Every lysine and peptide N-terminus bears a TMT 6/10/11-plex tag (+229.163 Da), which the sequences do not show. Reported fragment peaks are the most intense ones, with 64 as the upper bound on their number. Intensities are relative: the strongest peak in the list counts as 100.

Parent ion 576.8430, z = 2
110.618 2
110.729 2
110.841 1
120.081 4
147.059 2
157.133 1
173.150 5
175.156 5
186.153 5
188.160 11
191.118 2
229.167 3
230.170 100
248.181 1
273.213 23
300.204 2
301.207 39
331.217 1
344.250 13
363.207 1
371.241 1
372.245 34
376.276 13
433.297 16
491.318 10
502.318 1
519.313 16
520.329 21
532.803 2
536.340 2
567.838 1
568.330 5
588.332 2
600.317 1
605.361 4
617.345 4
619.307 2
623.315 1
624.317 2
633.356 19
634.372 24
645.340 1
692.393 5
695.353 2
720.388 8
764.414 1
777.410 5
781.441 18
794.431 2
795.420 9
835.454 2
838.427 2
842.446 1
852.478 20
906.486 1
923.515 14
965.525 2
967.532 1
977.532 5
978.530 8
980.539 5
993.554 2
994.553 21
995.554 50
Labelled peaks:
120.081 → F immonium
230.170 → intact tag
273.213 → a1
301.207 → b1
344.250 → a2
372.245 → b2
376.276 → y1
433.297 → y2
491.318 → a3
502.318 → y3-H2O
519.313 → b3
520.329 → y3
567.838 → p-H2O++
568.330 → p-NH3++
605.361 → a4
617.345 → y4-NH3
633.356 → b4
634.372 → y4
692.393 → a5
720.388 → b5
764.414 → y5-NH3
777.410 → b6
781.441 → y5
835.454 → y6-NH3
852.478 → y6
Putative peptide: AAFNSGK (prob. 99%)
Mods: only the fixed ones; Formula: C46[13C]8H87N11[15N]2O14; Calculated monoisotopic mass: 1151.6705 Da; Matched intensity: 69%; Bonds covered: 6 of 6; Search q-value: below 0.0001; Organism: Homo sapiens; Residues the ladder does not order: none

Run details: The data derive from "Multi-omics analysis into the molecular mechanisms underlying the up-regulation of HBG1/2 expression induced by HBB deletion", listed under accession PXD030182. Organism(s): Homo sapiens. The sample was digested using trypsin. Fragmentation was carried out by HCD, with LTQ Orbitrap as the instrument.